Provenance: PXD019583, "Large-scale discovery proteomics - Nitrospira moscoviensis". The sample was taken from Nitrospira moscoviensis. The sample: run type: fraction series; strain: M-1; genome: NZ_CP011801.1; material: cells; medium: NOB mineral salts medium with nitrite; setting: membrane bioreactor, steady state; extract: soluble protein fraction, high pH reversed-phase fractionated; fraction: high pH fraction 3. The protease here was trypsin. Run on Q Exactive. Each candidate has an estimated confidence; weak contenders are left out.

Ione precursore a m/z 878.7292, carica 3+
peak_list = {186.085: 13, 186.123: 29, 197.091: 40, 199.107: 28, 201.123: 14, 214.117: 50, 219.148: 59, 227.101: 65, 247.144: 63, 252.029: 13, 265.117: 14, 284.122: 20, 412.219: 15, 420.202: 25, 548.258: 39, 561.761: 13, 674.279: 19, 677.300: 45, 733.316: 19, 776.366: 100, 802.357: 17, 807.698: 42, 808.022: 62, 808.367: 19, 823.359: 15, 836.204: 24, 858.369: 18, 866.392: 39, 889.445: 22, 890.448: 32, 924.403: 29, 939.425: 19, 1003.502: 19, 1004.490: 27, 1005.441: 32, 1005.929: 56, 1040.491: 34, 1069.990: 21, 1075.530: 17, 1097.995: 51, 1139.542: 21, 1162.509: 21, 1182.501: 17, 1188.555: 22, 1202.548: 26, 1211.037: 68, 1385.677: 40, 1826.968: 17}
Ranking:
* VNPEGKYDQEYTNANIVEQGMGR and a sodium ion in place of a proton (+21.982 Da), position not fixed by the fragments, very likely, 90%
Source protein: Putative monohem cytochrome c (NITMOv2_3641, A0A0K2GGE8)
Interpreted peaks:
y4: 420.202
y5: 548.258
y6: 677.300
y7: 776.366
y8: 889.445
y9: 1003.502
y14^2: 802.357
y15^2: 866.392
y17^2: 1005.441
y19^2: 1097.995
y20^2: 1162.509
y21^2: 1211.037
y21^3: 807.698
b2: 214.117
b10: 1182.501
b2-17: 197.091
a2: 186.123
internal-NA: 186.085
internal-PE-28: 199.107
internal-PE: 227.101
internal-YT: 265.117
internal-PEG: 284.122
internal-PEGK: 412.219